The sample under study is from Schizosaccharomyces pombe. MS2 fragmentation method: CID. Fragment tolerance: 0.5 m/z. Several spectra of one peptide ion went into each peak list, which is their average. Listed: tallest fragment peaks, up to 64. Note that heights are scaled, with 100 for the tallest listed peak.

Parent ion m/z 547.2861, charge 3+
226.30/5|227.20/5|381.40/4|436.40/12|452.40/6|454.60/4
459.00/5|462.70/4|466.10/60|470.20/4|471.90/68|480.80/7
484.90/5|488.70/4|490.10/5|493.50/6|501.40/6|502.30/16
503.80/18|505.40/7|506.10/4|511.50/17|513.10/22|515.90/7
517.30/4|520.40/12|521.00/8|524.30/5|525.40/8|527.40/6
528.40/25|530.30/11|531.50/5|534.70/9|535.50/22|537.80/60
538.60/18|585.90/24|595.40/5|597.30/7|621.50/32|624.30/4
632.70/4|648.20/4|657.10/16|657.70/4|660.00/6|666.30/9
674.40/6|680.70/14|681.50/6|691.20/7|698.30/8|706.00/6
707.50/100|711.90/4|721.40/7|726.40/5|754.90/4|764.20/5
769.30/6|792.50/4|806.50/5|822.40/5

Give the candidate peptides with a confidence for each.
{"LLTAALDAPYHDSPR": "99%"}

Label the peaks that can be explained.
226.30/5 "unknown"|227.20/5 "b2"|381.40/4 "unknown"|436.40/12 "y7 2+"|452.40/6 "unknown"|454.60/4 "unknown"
459.00/5 "unknown"|462.70/4 "unknown"|466.10/60 "unknown"|470.20/4 "b5"|471.90/68 "y8 2+"|480.80/7 "unknown"
484.90/5 "unknown"|488.70/4 "unknown"|490.10/5 "unknown"|493.50/6 "unknown"|501.40/6 "unknown"|502.30/16 "unknown"
503.80/18 "unknown"|505.40/7 "unknown"|506.10/4 "unknown"|511.50/17 "unknown"|513.10/22 "unknown"|515.90/7 "unknown"
517.30/4 "unknown"|520.40/12 "y9-H2O 2+"|521.00/8 "unknown"|524.30/5 "unknown"|525.40/8 "unknown"|527.40/6 "unknown"
528.40/25 "unknown"|530.30/11 "unknown"|531.50/5 "unknown"|534.70/9 "unknown"|535.50/22 "unknown"|537.80/60 "unknown"
538.60/18 "unknown"|585.90/24 "y10 2+"|595.40/5 "unknown"|597.30/7 "unknown"|621.50/32 "y11 2+"|624.30/4 "unknown"
632.70/4 "unknown"|648.20/4 "unknown"|657.10/16 "y12 2+"|657.70/4 "unknown"|660.00/6 "unknown"|666.30/9 "unknown"
674.40/6 "unknown"|680.70/14 "unknown"|681.50/6 "unknown"|691.20/7 "unknown"|698.30/8 "unknown"|706.00/6 "unknown"
707.50/100 "y13 2+"|711.90/4 "unknown"|721.40/7 "unknown"|726.40/5 "unknown"|754.90/4 "unknown"|764.20/5 "unknown"
769.30/6 "b8"|792.50/4 "unknown"|806.50/5 "unknown"|822.40/5 "unknown"

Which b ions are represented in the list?
b2, b5 and b8.